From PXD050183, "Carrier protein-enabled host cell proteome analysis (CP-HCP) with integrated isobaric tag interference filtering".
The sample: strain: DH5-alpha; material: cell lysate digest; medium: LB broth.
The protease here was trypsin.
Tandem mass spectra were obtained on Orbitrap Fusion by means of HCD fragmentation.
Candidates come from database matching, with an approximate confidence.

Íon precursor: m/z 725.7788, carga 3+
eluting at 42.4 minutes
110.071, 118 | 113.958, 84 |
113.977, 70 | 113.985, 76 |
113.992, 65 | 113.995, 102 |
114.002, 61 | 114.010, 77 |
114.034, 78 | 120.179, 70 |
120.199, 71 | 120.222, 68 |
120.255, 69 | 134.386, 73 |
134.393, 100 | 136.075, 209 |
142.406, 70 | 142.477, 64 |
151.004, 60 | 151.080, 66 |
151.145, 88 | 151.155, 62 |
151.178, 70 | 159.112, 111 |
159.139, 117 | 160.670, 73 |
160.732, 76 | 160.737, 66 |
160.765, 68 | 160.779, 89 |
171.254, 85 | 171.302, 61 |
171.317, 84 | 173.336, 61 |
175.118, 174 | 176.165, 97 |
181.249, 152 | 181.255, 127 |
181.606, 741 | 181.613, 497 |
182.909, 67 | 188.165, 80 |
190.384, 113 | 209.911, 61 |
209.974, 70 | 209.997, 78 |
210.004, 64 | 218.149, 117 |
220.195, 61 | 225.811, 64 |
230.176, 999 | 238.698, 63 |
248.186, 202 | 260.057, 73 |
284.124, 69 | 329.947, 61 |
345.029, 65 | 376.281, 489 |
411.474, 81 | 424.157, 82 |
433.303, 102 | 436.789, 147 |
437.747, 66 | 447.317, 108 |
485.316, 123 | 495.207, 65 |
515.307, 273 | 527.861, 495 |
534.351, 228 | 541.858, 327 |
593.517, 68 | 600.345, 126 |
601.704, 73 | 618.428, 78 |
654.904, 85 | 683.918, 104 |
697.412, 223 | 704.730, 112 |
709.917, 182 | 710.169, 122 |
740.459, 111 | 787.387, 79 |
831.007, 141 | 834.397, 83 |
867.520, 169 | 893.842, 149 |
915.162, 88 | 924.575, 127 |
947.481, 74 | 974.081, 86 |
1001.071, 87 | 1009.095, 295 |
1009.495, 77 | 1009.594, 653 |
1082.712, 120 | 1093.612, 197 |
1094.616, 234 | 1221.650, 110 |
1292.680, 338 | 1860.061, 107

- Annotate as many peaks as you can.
  y1	376.281
y2	447.317
y3	534.351
y4	697.412
y6	867.520
y8	1093.612
y11^2	831.007
b3	515.307
b4^2	436.789
b5^2	485.316
b6	1082.712
b6^2	541.858
b8^2	654.904
immonium Y	136.075
y8 M+1	1094.616

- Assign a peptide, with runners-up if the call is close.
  {"[+229.1629]-GIDK[+229.1629]PIPEGLYSAK[+229.1629]": 0.99}